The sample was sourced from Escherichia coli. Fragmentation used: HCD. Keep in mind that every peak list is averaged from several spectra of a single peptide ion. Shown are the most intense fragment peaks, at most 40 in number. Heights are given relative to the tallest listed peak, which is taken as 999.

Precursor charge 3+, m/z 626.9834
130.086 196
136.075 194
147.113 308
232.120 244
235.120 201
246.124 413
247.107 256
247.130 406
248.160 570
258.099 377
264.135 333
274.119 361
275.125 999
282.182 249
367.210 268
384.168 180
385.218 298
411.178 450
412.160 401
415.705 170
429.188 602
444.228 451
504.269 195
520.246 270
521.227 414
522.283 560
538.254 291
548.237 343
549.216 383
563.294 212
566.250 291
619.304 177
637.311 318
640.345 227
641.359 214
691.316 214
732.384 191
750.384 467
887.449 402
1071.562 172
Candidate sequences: {"QY[+31.9898]HHPLAIHLDHHTK": "99%"}
Modifications: dioxidation on Y2
Formula: C84H123N27O23
Matched intensity: 39%
From protein: D-tagatose-1,6-bisphosphate aldolase subunit GatY (gatY, P0C8J6)
Protein positions: 72-86
Residues whose order the peaks leave open: Q1-H4, P5-L6, A7-I8
Ion assignments:
| m/z | ion |
|---|---|
| 130.086 | y1-NH3 |
| 136.075 | imm. Y |
| 147.113 | y1 |
| 248.160 | y2 |
| 282.182 | int PLA |
| 367.210 | y3-H2O |
| 385.218 | y3 |
| 444.228 | y7 2+ |
| 504.269 | y4-H2O |
| 522.283 | y4 |
| 619.304 | y5-H2O |
| 637.311 | y5 |
| 641.359 | y11 2+ |
| 732.384 | y6-H2O |
| 750.384 | y6 |
| 887.449 | y7 |
| 1071.562 | y9 |